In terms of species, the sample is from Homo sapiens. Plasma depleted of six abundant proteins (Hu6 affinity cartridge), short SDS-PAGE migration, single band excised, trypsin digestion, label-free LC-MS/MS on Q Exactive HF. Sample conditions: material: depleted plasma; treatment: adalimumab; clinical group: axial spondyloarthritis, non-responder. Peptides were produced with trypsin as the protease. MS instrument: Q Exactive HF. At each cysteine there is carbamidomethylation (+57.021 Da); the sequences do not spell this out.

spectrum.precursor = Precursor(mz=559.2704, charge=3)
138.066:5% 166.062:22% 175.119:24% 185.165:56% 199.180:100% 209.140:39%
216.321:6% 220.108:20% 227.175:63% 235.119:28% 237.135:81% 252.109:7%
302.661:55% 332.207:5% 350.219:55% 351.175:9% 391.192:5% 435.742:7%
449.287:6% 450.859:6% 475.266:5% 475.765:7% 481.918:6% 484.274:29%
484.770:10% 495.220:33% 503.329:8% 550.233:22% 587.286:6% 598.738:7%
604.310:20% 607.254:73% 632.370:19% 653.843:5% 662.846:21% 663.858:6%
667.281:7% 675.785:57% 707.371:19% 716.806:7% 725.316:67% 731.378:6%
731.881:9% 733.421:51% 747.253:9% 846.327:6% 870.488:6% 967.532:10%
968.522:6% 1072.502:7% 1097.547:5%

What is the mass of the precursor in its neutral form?
Evaluating 3 × (m/z − 1.00728) gives 1674.789 Da.

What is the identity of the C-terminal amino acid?
That is arginine (R).

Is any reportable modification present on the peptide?
No, none.

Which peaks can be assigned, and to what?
{"199.180": "a2+", "237.135": "internal VH", "607.254": "y10++", "725.316": "y12++", "227.175": "b2+", "675.785": "y11++", "350.219": "internal IVH", "302.661": "y5++", "209.140": "internal VH-CO", "175.119": "y1+", "550.233": "y9++", "604.310": "y5+", "351.175": "y6-H2O++", "252.109": "internal HN", "716.806": "y12-NH3++", "1072.502": "b9+", "598.738": "y10-NH3++", "667.281": "y11-NH3++", "587.286": "y5-NH3+", "450.859": "y11+++", "391.192": "y3+"}

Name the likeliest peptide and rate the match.
1. LIVHNGYCDGRSER	0.99